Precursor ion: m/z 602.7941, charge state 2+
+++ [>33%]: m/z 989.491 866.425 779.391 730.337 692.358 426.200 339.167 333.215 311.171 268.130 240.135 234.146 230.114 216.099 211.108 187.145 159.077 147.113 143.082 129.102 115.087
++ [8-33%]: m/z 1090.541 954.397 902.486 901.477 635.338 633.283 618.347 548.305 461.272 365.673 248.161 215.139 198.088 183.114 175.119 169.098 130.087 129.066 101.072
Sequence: [Gln->pyro-Glu]-QVGASSGSSGAVSK
Confidence: almost certain, 99%
Mods: cyclisation to pyroglutamate on the N-terminus
Theoretical neutral mass: 1203.5731 Da
Mass error: +0.4 ppm
Explained intensity: 65%
Backbone bonds with an ion: 11 of 13
From protein: Heat shock protein 23 (Hsp23, P02516)
Position in protein: 52-65
Residues whose order the peaks leave open: Q1-V2, G10-A11
Interpreted peaks: {"147.113": "y1 +K", "234.146": "y2 +S", "333.215": "y3 +V", "461.272": "y5 +GA", "548.305": "y6 +S", "635.338": "y7 +S", "692.358": "y8 +G", "779.391": "y9 +S", "866.425": "y10 +S", "211.108": "b2 +[Gln->pyro-Glu]-QV", "268.130": "b3 +G", "339.167": "b4 +A", "426.200": "b5 +S", "129.102": "y1-18", "130.087": "y1-17", "183.114": "a2", "240.135": "a3", "311.171": "a4", "129.066": "int(GA)", "159.077": "int(AS)", "198.088": "int(GAS-18)", "216.099": "int(GAS)", "101.072": "imm. Q"}

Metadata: organism=Drosophila melanogaster. The proteins underwent trypsin digestion. The mass spectrometer used was Q Exactive, with HCD as the fragmentation method.